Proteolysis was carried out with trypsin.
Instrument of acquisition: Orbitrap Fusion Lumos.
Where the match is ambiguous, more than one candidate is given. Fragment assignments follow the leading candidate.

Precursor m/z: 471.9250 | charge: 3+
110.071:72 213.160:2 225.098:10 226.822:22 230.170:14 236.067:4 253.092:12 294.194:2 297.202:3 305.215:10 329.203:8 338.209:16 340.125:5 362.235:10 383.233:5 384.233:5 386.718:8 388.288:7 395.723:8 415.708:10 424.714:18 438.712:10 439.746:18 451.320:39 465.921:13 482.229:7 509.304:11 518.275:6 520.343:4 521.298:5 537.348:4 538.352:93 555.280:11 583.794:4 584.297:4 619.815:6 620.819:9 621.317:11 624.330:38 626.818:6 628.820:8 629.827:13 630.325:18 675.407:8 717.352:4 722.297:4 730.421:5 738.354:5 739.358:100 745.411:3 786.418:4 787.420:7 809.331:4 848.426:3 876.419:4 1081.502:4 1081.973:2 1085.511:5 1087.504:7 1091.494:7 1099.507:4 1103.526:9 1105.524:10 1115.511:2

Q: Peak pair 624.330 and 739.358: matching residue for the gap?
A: That is a gap of 115.028, so it matches aspartate (D) (residue mass 115.027).

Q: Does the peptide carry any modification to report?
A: Yes, it carries a TMTpro tag on the N-terminus and a TMTpro tag on K7.

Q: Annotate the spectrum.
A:
y1 +K(tmtpro): 451.320
y2 +S: 538.352
y3 +H: 675.407
y3^2+: 338.209
y4^2+ +D: 395.723
b1 +(tmtpro)-G: 362.235
b2 +F: 509.304
b3 +D: 624.330
b4 +D: 739.358
b5 +H: 876.419
b5^2+: 438.712
b6^2+ +S: 482.229
y2-18: 520.343
y3-18^2+: 329.203
y4-18^2+: 386.718
a5: 848.426
precursor-18^3+: 465.921
internal HS: 225.098
internal DH: 253.092
internal DHS: 340.125
Imm-H: 110.071
intact tag: 305.215

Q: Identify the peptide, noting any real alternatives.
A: (tmtpro)-GFDDHSK(tmtpro) 99%

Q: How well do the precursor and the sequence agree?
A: With a calculated m/z of 471.9255, the error comes to -1.0 ppm.

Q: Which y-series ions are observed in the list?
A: y1, y2, y3 and y4.

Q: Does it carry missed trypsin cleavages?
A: Count: 0.

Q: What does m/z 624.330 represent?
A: The signal at m/z 624.330 is annotated b3: the first 3 residues (GFD), charge 1+.